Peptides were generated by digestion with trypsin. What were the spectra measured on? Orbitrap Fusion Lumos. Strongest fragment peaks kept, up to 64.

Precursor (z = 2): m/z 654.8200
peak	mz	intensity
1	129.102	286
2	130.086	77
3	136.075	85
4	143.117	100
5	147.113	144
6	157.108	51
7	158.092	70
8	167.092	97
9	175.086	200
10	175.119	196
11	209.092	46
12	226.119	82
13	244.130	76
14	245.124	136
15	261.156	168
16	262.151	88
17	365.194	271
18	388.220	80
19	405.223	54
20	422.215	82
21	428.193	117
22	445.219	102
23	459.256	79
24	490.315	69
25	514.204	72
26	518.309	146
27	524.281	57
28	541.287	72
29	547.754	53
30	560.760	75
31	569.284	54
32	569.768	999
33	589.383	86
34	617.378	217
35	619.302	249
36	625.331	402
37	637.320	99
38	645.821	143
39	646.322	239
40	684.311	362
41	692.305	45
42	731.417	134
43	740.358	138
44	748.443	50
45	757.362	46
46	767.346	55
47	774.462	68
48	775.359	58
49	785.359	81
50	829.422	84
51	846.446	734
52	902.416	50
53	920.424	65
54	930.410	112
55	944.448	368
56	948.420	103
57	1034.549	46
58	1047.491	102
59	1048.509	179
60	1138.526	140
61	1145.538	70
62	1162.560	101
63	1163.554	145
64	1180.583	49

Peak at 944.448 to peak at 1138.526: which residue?
Here the gap is 194.078, a match for histidine (H) with carbamidomethylation with its residue mass of 194.080.

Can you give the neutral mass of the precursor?
The calculation (m/z − 1.00728) × 2 returns 1307.625 Da.

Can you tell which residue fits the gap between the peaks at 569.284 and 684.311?
The distance between the peaks is 115.027, which fits the residue mass of aspartate (D), 115.027.

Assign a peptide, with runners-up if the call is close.
* AVH(cam)GFDTYVSR (confidence 90%)

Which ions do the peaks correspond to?
- 136.075: imm. Y
- 143.117: a(2)
- 157.108: y(1)-H2O
- 158.092: y(1)-NH3
- 175.119: y(1)
- 245.124: y(2)-NH3
- 262.151: y(2)
- 365.194: b(3)
- 422.215: b(4)
- 514.204: int H(cam)GFD
- 524.281: y(4)
- 541.287: a(5)
- 560.760: y(9)-H2O(2+)
- 569.284: b(5)
- 569.768: y(9)(2+)
- 619.302: y(10)(2+)
- 625.331: y(5)
- 645.821: p-H2O(2+)
- 684.311: b(6)
- 740.358: y(6)
- 757.362: a(7)
- 767.346: b(7)-H2O
- 785.359: b(7)
- 920.424: a(8)
- 930.410: b(8)-H2O
- 944.448: y(8)
- 948.420: b(8)
- 1047.491: b(9)
- 1138.526: y(9)

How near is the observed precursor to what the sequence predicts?
The theoretical m/z is 654.8202, which gives an error of -0.3 ppm.

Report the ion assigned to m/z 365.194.
At m/z 365.194: b(3), corresponding to the first 3 residues (AVH), charge 1+.